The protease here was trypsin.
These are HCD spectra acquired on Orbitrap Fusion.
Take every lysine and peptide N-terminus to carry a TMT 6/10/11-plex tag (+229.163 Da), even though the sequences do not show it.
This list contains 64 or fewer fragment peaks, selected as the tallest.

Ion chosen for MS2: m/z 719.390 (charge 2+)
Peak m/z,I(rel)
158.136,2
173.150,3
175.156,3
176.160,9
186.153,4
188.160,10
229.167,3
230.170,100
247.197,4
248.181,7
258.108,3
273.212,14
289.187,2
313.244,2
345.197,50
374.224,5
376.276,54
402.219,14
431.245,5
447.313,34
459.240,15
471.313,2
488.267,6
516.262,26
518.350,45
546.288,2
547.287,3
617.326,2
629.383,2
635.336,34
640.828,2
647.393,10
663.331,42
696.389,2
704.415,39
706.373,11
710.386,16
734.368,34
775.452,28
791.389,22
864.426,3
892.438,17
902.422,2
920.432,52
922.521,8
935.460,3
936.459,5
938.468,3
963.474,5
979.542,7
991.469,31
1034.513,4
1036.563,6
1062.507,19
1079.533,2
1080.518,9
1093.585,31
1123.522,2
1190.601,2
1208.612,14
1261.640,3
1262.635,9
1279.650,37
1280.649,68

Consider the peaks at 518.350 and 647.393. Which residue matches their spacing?
The gap equals 129.043 and corresponds to glutamate (E), which has a residue mass of 129.043.

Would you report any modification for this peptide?
No reportable modification.

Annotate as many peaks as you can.
376.28 -> y1+ +K; 447.31 -> y2+ +A; 518.35 -> y3+ +A; 647.39 -> y4+ +E; 704.42 -> y5+ +G; 775.45 -> y6+ +A; 922.52 -> y7+ +F; 979.54 -> y8+ +G; 1036.56 -> y9+ +G; 1093.59 -> y10+ +G; 345.20 -> b1+ +D; 402.22 -> b2+ +G; 459.24 -> b3+ +G; 516.26 -> b4+ +G; 663.33 -> b5+ +F; 734.37 -> b6+ +A; 791.39 -> b7+ +G; 920.43 -> b8+ +E; 991.47 -> b9+ +A; 1062.51 -> b10+ +A; 629.38 -> y4-H2O+; 902.42 -> b8-H2O+; 374.22 -> a2+; 431.25 -> a3+; 488.27 -> a4+; 635.34 -> a5+; 706.37 -> a6+; 892.44 -> a8+; 963.47 -> a9+; 1034.51 -> a10+; 710.39 -> p-H2O++; 258.11 -> internal AGE; 230.17 -> intact tag

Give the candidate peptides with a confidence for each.
DGGGFAGEAAK
Confidence: very high, 99%
Close rivals: nothing close

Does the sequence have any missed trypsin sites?
No missed cleavages.

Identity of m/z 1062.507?
Peak m/z 1062.507 -> b10+: the first 10 residues (DGGGFAGEAA), charge 1+.

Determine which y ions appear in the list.
y1, y2, y3, y4, y5, y6, y7, y8, y9 and y10.

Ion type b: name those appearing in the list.
b1, b2, b3, b4, b5, b6, b7, b8, b9 and b10.